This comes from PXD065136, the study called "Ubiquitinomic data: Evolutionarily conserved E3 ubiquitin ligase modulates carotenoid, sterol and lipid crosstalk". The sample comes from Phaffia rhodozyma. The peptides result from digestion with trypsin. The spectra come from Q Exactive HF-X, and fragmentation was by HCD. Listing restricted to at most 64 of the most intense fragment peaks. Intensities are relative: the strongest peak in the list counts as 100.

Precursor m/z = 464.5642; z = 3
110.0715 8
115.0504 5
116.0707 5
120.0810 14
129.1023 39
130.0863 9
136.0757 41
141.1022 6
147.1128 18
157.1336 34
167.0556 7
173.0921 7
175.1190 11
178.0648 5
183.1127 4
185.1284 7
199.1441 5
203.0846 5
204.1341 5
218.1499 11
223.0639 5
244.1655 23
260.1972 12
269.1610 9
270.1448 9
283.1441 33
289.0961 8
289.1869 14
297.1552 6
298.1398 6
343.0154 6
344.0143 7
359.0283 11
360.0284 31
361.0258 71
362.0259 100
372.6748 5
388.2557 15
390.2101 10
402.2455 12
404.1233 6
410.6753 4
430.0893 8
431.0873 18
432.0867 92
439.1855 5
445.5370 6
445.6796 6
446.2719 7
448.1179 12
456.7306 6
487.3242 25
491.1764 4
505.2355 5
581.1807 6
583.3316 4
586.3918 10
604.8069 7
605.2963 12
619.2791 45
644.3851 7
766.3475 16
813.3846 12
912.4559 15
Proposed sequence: C[Carbamidomethyl]QDC[Carbamidomethyl]K[GG]VVVAAK (probable, 90%)
Chemical formula: C56H98N18O19S2
Theoretical neutral mass: 1390.6697 Da
Bonds covered: 8 of 10
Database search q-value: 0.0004
Protein match: Adaptor protein Enigma and related PDZ-LIM proteins (A0A0F7SVD6)
Protein's organism: Phaffia rhodozyma
Measured neutral mass: 1390.671 Da
Residues the ladder does not order: C1-Q2, C4-K5
Assignments: {"y1-H2O": 129.1023, "y1-NH3": 130.0863, "y1": 147.1128, "y2": 218.1499, "y5^2": 244.1655, "b2": 289.0961, "y3": 289.1869, "y4": 388.2557, "b3": 404.1233, "y5": 487.3242, "y6": 586.3918}